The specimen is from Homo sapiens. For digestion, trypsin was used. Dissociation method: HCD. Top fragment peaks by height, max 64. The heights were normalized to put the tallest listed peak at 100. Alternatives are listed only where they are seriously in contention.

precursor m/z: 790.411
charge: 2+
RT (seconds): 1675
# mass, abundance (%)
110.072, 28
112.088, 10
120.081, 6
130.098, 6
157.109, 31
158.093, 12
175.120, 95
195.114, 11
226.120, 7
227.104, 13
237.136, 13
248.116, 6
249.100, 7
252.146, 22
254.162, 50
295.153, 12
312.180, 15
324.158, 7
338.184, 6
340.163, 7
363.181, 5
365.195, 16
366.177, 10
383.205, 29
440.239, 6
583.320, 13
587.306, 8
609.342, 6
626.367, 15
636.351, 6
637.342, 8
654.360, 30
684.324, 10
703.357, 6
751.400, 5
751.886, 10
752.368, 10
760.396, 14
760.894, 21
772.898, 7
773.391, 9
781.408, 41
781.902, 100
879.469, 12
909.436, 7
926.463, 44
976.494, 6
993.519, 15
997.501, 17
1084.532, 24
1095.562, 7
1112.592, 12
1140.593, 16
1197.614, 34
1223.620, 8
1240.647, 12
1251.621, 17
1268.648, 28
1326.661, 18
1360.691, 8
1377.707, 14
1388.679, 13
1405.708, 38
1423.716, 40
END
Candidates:
1) RPEISAPQNFQHR	99%
Formula: C68H106N24O20; Calculated mass: 1578.8015 Da; Explained intensity: 84%; From protein: Serine/threonine-protein kinase PAK 6 (PAK6, Q9NQU5); Position in protein: 9-21; Species: Homo sapiens; Residues whose order the peaks leave open: P7-Q8
Explained peaks: precursor-NH3++ = 781.90; y1 = 175.12; b2 = 254.16; y7 = 926.46; precursor-H2O++ = 781.41; y12 = 1423.72; b12 = 1405.71; y10 = 1197.61; y1-H2O = 157.11; b6 = 654.36; b3 = 383.21; b11 = 1268.65; imm(H) = 110.07; y9 = 1084.53; y11 = 1326.66; b11-NH3 = 1251.62; y8 = 997.50; b3-H2O = 365.20; b10 = 1140.59; b9 = 993.52; y2 = 312.18; a6 = 626.37; a12 = 1377.71; b5 = 583.32; b12-NH3 = 1388.68; b2-NH3 = 237.14; internal PE = 227.10; a10 = 1112.59; y2-NH3 = 295.15; y1-NH3 = 158.09; b8 = 879.47; a11 = 1240.65; imm(R-NH3) = 112.09; b3-NH3 = 366.18; y5-NH3 = 684.32; y4 = 587.31; y7-NH3 = 909.44; internal PQ = 226.12; internal PQN = 340.16; b6-H2O = 636.35; imm(F) = 120.08; b12++ = 703.36; b9-NH3 = 976.49; y3 = 440.24